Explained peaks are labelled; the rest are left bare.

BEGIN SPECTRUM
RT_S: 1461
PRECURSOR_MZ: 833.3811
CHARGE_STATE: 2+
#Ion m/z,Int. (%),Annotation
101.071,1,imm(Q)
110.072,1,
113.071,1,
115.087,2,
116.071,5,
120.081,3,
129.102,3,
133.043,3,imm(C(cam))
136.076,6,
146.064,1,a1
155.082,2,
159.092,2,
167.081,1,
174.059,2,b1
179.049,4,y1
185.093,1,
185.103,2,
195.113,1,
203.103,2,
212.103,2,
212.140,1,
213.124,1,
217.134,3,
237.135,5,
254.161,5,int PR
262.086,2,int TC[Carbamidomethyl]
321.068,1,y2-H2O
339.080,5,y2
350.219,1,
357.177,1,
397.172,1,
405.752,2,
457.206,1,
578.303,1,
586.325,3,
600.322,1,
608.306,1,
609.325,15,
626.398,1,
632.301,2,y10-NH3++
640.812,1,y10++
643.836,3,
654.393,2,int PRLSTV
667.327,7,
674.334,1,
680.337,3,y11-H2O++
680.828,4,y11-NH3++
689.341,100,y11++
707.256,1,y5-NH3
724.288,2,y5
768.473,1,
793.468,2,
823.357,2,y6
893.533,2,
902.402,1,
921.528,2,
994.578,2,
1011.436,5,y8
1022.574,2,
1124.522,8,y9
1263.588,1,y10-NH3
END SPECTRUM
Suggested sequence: [Acetyl]-MDPRLSTVRQTC[Carbamidomethyl]C[Carbamidomethyl] (99%)
PTMs: acetylation on the N-terminus, carbamidomethylation on C12 and carbamidomethylation on C13
Formula: C65H112N22O23S3
Species: Homo sapiens

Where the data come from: The specimen is from Homo sapiens. The sample: strain: EBV-transformed B-lymphoblastoid cell line; material: cells; medium: RPMI with 10% fetal calf serum; extract: HLA-DQ bound peptides, anti-DQ affinity purification and acid elution; method: nano-LC C18, Q Exactive data-dependent acquisition, positive mode. Ion dissociation was performed by HCD.